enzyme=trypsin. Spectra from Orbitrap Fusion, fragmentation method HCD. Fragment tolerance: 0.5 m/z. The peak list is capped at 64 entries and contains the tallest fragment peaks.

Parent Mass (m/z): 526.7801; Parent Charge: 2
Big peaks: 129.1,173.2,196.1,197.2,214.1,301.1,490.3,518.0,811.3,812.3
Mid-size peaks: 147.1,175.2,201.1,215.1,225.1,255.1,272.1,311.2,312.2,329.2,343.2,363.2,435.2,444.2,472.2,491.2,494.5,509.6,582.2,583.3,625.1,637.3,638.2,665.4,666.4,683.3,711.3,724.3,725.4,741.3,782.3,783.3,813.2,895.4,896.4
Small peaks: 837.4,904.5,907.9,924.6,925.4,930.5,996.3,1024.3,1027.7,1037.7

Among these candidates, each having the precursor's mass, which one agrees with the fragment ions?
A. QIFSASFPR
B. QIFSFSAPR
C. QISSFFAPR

The peptide is QISSFFAPR (C).

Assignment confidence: 0.99
Peak annotations:
- 175.2: y1
- 214.1: a2
- 225.1: b2-NH3
- 255.1: y2-NH3
- 272.1: y2
- 301.1: a3
- 311.2: b3-H2O
- 329.2: b3
- 343.2: y3
- 363.2: y6^2+
- 490.3: y4
- 491.2: y4 iso1
- 518.0: prec-H2O^2+
- 637.3: y5
- 638.2: y5 iso1
- 724.3: y6
- 725.4: y6 iso1
- 811.3: y7
- 812.3: y7 iso1
- 924.6: y8